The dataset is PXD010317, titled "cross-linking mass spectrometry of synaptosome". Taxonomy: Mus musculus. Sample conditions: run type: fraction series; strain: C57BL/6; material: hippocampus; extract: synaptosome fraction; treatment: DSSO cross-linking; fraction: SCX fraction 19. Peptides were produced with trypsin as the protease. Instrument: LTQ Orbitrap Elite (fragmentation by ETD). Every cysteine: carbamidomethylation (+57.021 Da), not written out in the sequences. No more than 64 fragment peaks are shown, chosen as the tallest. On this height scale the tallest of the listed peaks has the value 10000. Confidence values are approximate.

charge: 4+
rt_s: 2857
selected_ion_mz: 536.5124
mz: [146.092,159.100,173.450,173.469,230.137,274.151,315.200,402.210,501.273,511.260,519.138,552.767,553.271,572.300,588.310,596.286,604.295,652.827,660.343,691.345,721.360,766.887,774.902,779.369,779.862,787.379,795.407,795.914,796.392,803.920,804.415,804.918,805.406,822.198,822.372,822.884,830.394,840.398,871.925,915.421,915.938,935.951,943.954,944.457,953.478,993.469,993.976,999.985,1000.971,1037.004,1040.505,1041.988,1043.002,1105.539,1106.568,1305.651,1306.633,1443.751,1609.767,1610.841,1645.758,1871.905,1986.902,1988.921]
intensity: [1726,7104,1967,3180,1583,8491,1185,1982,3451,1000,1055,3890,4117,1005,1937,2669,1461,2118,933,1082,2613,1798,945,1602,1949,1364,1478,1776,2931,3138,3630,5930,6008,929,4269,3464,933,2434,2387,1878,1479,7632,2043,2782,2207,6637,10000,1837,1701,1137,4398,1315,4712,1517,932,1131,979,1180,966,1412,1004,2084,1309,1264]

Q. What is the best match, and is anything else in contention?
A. QQQVSDHISQPYGSEQRR
Match confidence: secure

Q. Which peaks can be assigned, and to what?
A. 159.10 (z1 +R), 315.20 (z2 +R), 572.30 (z4 +EQ), 552.77 (z9 2+), 596.29 (z10 2+ +S), 652.83 (z11 2+ +I), 721.36 (z12 2+ +H), 822.37 (z14 2+ +SD), 871.93 (z15 2+ +V), 935.95 (z16 2+ +Q), 999.99 (z17 2+ +Q), 146.09 (c1 +Q), 274.15 (c2 +Q), 402.21 (c3 +Q), 501.27 (c4 +V), 588.31 (c5 +S), 840.40 (c7 +DH), 953.48 (c8 +I), 1040.51 (c9 +S), 915.42 (c16 2+), 993.47 (c17 2+ +R), 660.34 (z5+H), 1105.54 (z9+H), 1305.65 (z11+H), 1871.91 (z16+H), 553.27 (z9 2+ M+1), 993.98 (c17 2+ M+1)

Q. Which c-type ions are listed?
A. c1, c2, c3, c4, c5, c7, c8, c9, c16 and c17.

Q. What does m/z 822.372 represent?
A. Ion: z14 2+. m/z: 822.372. Corresponds to the last 14 residues (SDHISQPYGSEQRR), charge 2+.